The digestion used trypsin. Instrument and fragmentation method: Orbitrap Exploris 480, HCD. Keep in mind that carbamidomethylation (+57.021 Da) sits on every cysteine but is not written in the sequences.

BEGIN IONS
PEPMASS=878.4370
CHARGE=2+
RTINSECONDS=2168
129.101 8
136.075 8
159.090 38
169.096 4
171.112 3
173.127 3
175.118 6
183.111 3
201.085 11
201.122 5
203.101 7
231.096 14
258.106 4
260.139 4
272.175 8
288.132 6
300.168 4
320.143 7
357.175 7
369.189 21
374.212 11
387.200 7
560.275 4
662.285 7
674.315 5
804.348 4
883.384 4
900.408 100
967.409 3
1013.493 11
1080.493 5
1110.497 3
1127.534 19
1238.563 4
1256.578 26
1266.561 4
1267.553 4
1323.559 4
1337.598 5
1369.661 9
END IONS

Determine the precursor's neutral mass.
1754.859 Da. Working: subtract the proton mass 1.00728 from the m/z, then multiply by 2.

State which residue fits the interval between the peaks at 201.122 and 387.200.
The residue matching the gap of 186.078 is tryptophan (W), residue mass 186.079.

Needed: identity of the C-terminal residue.
Arginine [R].

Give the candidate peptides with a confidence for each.
VTWIENIPENADAQR
Match confidence: high

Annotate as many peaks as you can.
900.408 y8, 159.090 W immonium, 1256.578 y11, 369.189 b3-H2O, 1127.534 y10, 374.212 y3, 1013.493 y9, 1369.661 y12, 272.175 int WI-CO, 357.175 int IEN, 387.200 b3, 175.118 y1, 288.132 int TW, 201.122 b2, 674.315 y6, 300.168 int WI, 883.384 y8-NH3, 258.106 int ADA, 560.275 y5, 1238.563 y11-H2O, 260.139 int TW-CO, 173.127 a2, 183.111 b2-H2O

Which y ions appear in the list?
y1, y3, y5, y6, y8, y9, y10, y11 and y12.